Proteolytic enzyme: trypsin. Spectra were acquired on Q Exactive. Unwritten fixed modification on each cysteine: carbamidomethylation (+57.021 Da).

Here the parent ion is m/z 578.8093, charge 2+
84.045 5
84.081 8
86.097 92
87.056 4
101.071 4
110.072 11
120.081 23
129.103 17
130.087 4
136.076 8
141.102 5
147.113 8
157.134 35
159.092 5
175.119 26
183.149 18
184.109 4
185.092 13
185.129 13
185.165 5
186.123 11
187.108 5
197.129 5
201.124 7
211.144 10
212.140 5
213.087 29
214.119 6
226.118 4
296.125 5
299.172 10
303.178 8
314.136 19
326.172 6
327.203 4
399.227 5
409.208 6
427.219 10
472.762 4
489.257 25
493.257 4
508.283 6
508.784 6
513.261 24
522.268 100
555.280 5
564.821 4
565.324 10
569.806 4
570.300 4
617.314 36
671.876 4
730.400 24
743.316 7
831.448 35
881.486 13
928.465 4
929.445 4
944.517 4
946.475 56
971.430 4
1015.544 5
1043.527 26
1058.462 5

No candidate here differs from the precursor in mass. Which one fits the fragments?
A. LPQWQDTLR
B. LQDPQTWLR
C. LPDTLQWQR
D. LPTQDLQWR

Candidate C: LPDTLQWQR. b and y ions with a match: 5 for A, 3 for B, 12 for C and 7 for D.

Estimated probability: 99%
Peaks accounted for: {"84.045": "Q-NH3 immonium", "86.097": "L/I immonium", "101.071": "Q immonium", "159.092": "W immonium", "175.119": "y1", "183.149": "a2", "185.092": "int PD-CO", "211.144": "b2", "213.087": "int PD", "296.125": "int PDT-H2O", "303.178": "y2", "314.136": "int PDT", "326.172": "b3", "399.227": "a4", "409.208": "b4-H2O", "427.219": "b4", "489.257": "y3", "513.261": "y8-H2O²⁺", "522.268": "y8²⁺", "555.280": "int PDTLQ", "569.806": "parent-H2O²⁺", "570.300": "parent-NH3²⁺", "617.314": "y4", "730.400": "y5", "831.448": "y6", "928.465": "y7-H2O", "929.445": "y7-NH3", "946.475": "y7", "1043.527": "y8"}